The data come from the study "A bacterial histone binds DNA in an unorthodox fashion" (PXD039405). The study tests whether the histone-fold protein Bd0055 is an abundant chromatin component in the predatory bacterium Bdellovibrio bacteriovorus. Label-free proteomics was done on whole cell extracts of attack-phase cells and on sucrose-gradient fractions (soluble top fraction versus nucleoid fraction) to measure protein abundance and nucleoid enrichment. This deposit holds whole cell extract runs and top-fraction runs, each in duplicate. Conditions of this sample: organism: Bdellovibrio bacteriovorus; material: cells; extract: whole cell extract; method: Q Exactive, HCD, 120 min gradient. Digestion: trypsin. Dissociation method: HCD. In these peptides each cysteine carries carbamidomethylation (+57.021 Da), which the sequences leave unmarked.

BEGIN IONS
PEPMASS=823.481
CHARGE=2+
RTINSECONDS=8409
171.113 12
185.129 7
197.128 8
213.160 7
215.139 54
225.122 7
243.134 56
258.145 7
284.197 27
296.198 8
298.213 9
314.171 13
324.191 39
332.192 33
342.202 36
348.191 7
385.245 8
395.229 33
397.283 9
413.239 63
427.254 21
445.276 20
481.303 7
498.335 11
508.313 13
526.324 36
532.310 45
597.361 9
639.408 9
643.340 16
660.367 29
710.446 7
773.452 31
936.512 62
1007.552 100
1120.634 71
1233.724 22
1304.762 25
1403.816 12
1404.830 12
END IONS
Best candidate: EIVALIAYLQSLGQK
Match confidence: 99%
Close rivals: nothing close
Calculated monoisotopic mass: 1644.9451 Da | Share of listed intensity explained: 92% | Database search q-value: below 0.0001 | Observed mass: 1644.947 Da
Marked peaks: 332.192 is y3, 445.276 is y4, 532.310 is y5, 660.367 is y6, 773.452 is y7, 936.512 is y8, 1007.552 is y9, 1120.634 is y10, 1233.724 is y11, 1304.762 is y12, 1403.816 is y13, 243.134 is b2, 342.202 is b3, 413.239 is b4, 526.324 is b5, 639.408 is b6, 710.446 is b7, 258.145 is y2-NH3, 643.340 is y6-NH3, 225.122 is b2-H2O, 324.191 is b3-H2O, 395.229 is b4-H2O, 508.313 is b5-H2O, 215.139 is a2, 385.245 is a4, 171.113 is internal VA, 185.129 is internal AL, 213.160 is internal IV, 284.197 is internal IVA, 298.213 is internal ALI, 348.191 is internal IAY, 397.283 is internal IVAL, 1404.830 is y13+i